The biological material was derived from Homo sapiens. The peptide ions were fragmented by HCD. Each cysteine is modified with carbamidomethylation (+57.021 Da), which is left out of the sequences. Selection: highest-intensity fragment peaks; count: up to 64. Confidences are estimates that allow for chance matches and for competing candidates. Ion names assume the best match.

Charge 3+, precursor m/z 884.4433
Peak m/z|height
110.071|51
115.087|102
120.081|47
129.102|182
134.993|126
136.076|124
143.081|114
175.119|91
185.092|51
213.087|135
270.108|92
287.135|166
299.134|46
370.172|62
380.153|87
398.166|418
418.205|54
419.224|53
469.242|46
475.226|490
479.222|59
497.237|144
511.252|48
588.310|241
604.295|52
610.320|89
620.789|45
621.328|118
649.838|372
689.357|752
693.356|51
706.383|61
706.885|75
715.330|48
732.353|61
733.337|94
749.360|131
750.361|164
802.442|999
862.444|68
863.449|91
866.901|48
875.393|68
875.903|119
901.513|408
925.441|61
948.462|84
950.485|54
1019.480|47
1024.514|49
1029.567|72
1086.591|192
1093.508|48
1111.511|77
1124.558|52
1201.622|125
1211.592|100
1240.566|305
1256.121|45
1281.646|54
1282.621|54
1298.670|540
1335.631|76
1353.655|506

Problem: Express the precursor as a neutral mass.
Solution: Applying (m/z − 1.00728) × 3 yields 2650.308 Da.

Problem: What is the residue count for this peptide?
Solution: The peptide is 25 residues long.

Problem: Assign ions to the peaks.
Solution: 175.119 = y1 | 418.205 = y3 | 475.226 = y4 | 588.310 = y5 | 689.357 = y6 | 802.442 = y7 | 901.513 = y8 | 1029.567 = y9 | 1086.591 = y10 | 1201.622 = y11 | 1298.670 = y12 | 649.838 = y12^2 | 706.383 = y13^2 | 1024.514 = y18^2 | 143.081 = b2 | 604.295 = b7 | 733.337 = b8 | 948.462 = b10 | 1240.566 = b12 | 620.789 = b12^2 | 1353.655 = b13 | 875.903 = b17^2 | 925.441 = b18^2 | 287.135 = y2-17 | 1281.646 = y12-17 | 299.134 = b4-18 | 715.330 = b8-18 | 1093.508 = b11-18 | 1335.631 = b13-18 | 866.901 = b17-18^2 | 115.087 = a2 | 185.092 = internal PD-28 | 213.087 = internal PD | 270.108 = internal PDG | 398.166 = internal PDGQ | 497.237 = internal PDGQV | 610.320 = internal PDGQVI | 136.076 = immonium Y | 706.885 = y13^2 iso1

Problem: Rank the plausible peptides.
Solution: AASSSSLEKSYELPDGQVITIGNER
Certainty: 99%